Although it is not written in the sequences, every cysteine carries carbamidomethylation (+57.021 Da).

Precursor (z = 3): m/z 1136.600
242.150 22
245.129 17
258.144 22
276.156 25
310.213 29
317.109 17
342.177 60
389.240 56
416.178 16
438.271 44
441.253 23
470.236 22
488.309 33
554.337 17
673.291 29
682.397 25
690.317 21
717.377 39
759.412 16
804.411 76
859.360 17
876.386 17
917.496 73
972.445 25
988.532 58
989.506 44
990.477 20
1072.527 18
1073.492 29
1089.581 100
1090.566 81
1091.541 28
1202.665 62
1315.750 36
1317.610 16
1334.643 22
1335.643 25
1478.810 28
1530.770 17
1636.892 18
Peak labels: 276.156: y2 +EK, 389.240: y3 +L, 488.309: y4 +V, 717.377: y6 +ND, 804.411: y7 +S, 917.496: y8 +L, 988.532: y9 +A, 1089.581: y10 +T, 1202.665: y11 +I, 1315.750: y12 +L, 1478.810: y13 +Y, 1636.892: y15 +SA, 342.177: b3 +NNL, 470.236: b4 +Q, 690.317: b6 +GY, 876.386: b8 +GE, 1334.643: b12, 1530.770: b14 +PV, 258.144: y2-H2O, 673.291: b6-NH3, 859.360: b8-NH3, 972.445: b9-NH3, 1073.492: b10-NH3, 1317.610: b12-NH3, 242.150: internal-LQ, 245.129: internal-PF, 310.213: internal-PVL, 317.109: internal-SND, 416.178: internal-SNDV, 438.271: internal-PVLQ, 441.253: internal-PFPV, 554.337: internal-PFPVL, 682.397: internal-PFPVLQ, 1335.643: b12 isotope
Match: NNLQGYGEITPFPVLQSAYLITALSNDVLEK (prob. 99%)
Modified residues: none
Formula: C155H243N37O49
Protein's organism: Caenorhabditis elegans
Measured neutral mass: 3406.778 Da
Order not fixed by the main ion series: N1-L3, G5-Y6, G7-E8, I9-F12, P13-V14, L15-Q16, S17-A18, N26-D27, E30-K31

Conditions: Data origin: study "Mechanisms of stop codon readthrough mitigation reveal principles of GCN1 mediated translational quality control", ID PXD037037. The study's record names Caenorhabditis elegans and Homo sapiens. The digestion used trypsin. Fragment spectra were generated by HCD and measured on Q Exactive HF.